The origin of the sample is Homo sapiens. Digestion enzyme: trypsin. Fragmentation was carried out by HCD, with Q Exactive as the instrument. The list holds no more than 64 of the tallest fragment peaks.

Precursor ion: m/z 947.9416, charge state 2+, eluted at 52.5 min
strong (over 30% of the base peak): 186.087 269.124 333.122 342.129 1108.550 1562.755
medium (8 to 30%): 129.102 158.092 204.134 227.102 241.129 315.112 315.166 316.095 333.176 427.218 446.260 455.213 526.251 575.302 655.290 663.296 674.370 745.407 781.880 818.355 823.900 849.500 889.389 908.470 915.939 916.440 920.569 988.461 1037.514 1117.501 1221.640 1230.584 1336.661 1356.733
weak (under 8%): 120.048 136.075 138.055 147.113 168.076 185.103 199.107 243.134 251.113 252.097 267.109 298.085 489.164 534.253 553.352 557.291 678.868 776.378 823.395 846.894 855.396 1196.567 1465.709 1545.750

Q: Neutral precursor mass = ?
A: The expression (m/z − 1.00728) × 2 evaluates to 1893.869 Da.

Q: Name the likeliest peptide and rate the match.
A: NAM(+15.99)PEDIAEYAVEIEGK [0.99]

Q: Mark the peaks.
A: y(1)-H2O at 129.102, Imm-Y at 136.075, y(1) at 147.113, a(2) at 158.092, b(2)-H2O at 168.076, b(2) at 186.087, int. PE-CO at 199.107, y(2) at 204.134, int. PE at 227.102, int. EI at 243.134, b(3)-CH4SO at 269.124, b(3)-H2O at 315.112, y(3)-H2O at 315.166, b(3)-NH3 at 316.095, b(3) at 333.122, y(3) at 333.176, int. PED at 342.129, y(4) at 446.260, int. PEDI at 455.213, int. M(+15.99)PED at 489.164, int. PEDIA at 526.251, y(5)-H2O at 557.291, y(5) at 575.302, int. PEDIAE at 655.290, y(6) at 674.370, y(7) at 745.407, y(14)^2+ at 781.880, y(15)-CH4SO^2+ at 823.395, y(15)-CH4SO^2+ isotope at 823.900, y(15)-NH3^2+ at 846.894, y(15)^2+ at 855.396, y(8) at 908.470, p-CH4SO^2+ at 915.939, p-CH4SO^2+ isotope at 916.440, y(9) at 1037.514, y(10) at 1108.550, y(11) at 1221.640, y(12) at 1336.661, y(13) at 1465.709, y(14) at 1562.755

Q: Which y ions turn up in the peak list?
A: y1, y2, y3, y4, y5, y6, y7, y8, y9, y10, y11, y12, y13, y14 and y15.

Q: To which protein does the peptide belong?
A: Titin (TTN, Q8WZ42), residues 12295 to 12311.

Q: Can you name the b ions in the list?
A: b2 and b3.

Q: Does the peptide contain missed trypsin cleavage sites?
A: It has none.